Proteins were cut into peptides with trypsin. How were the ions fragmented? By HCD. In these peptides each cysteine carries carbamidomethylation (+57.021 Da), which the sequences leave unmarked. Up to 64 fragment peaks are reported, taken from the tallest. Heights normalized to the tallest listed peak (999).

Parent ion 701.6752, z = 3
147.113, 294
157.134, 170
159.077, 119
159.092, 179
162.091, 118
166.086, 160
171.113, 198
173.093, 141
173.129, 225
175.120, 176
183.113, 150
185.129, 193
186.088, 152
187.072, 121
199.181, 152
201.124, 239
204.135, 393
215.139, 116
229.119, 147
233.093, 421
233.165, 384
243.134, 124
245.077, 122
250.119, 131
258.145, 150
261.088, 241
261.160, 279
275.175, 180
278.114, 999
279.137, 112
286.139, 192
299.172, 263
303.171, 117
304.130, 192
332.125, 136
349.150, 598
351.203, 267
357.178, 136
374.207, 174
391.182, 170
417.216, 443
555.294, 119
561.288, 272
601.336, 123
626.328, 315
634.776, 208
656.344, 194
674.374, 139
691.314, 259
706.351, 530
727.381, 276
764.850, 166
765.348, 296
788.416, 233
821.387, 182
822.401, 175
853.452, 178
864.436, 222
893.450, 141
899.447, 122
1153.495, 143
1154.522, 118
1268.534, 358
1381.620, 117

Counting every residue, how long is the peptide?
Residue count: 18.

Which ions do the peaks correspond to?
y1+ 147.113, y2+ 204.135, y3+ 351.203, y5+ 555.294, y6+ 656.344, y7+ 727.381, y8+ 864.436, y10+ 1153.495, y11+ 1268.534, y11++ 634.776, y12+ 1381.620, y12++ 691.314, y13++ 764.850, y14++ 821.387, b2+ 278.114, b3+ 349.150, b2-NH3+ 261.088, b3-NH3+ 332.125, a2+ 250.119, int(NAL) 299.172, y13++ iso1 765.348

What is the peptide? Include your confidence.
- YNALLFIDECHATGFFGK	99%
Another precursor seems to contribute: AVGEVTQLSADLQNLGLDEK, 3+, precursor 700.70. Ions: b2+ 171.113, b4+ 357.178, y3+ 391.182, y5+ 561.288, y6+ 674.374, y7+ 788.416